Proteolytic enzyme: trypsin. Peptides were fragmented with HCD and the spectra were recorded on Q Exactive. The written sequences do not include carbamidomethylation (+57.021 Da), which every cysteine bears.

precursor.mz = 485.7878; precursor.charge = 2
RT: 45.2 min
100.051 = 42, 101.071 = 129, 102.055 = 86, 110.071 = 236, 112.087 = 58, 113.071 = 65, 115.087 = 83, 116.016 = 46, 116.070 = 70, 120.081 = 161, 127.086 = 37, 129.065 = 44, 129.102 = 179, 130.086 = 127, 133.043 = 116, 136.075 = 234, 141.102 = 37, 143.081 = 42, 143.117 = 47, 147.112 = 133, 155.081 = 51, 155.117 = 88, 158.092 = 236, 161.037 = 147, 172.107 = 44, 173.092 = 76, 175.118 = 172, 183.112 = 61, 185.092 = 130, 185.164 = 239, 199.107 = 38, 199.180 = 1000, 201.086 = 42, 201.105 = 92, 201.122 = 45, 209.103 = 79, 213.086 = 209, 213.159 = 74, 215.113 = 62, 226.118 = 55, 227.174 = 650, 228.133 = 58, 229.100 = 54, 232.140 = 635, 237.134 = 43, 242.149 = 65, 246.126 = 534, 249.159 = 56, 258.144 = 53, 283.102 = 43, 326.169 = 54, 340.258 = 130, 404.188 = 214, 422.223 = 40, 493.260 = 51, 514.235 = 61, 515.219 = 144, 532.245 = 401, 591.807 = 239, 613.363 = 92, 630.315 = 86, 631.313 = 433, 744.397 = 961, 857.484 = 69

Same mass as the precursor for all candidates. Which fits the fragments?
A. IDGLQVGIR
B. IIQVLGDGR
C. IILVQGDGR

Best fit: C
Matched ions (b and y): 2 for A, 6 for B and 9 for C.

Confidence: 99%
Assigned peaks:
mz,ion
101.07,imm Q
112.09,imm R-NH3
158.09,y1-NH3
175.12,y1
185.16,internal LV-CO
199.18,a2
213.16,internal LV
215.11,y2-NH3
227.17,b2
228.13,internal VQ
232.14,y2
340.26,b3
404.19,y4
514.24,y5-H2O
515.22,y5-NH3
532.25,y5
631.31,y6
744.40,y7
857.48,y8